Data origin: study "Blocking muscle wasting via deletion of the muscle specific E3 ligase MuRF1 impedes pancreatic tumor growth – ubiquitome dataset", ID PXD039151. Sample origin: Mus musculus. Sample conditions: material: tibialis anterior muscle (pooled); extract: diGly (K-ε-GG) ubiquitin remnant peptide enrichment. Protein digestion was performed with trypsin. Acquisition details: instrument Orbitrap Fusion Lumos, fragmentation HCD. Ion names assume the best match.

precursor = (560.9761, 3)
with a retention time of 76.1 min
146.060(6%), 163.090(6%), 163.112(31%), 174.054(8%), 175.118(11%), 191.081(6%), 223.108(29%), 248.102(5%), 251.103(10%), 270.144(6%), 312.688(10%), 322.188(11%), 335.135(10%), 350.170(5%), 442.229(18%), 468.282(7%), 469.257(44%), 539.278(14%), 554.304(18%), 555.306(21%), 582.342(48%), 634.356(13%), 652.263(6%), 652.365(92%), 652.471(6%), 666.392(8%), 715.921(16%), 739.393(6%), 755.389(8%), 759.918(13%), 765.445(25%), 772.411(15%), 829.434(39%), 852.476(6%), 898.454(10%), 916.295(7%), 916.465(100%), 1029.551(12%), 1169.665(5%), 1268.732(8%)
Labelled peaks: y1 +R = 175.118, y2 +F = 322.188, y3 +F = 469.257, y4 +L = 582.342, y5 +W[Trp->Kynurenin] = 772.411, y6 +G = 829.434, y7 +S = 916.465, y8 +I = 1029.551, b4 = 442.229, b5 +P = 539.278, b5^2 = 270.144, b6 +L = 652.365, b7 +I = 765.445, b8 +S = 852.476, y5-NH3 = 755.389, y7-H2O = 898.454, b6-H2O = 634.356, p-NH3^3 = 555.306, int(GW[Trp->Kynurenin]) = 248.102, int(SGW[Trp->Kynurenin]) = 335.135, int(KEPL) = 468.282
Candidate: SPKEPLISGW[Trp->Kynurenin]LFFR
Match confidence: 90%
Other contenders: n/a
Chemical formula: C81H121N19O20; Calculated monoisotopic mass: 1679.9035 Da; Precursor mass error: +1.7 ppm; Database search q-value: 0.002; Species: Mus musculus; Observed mass: 1679.906 Da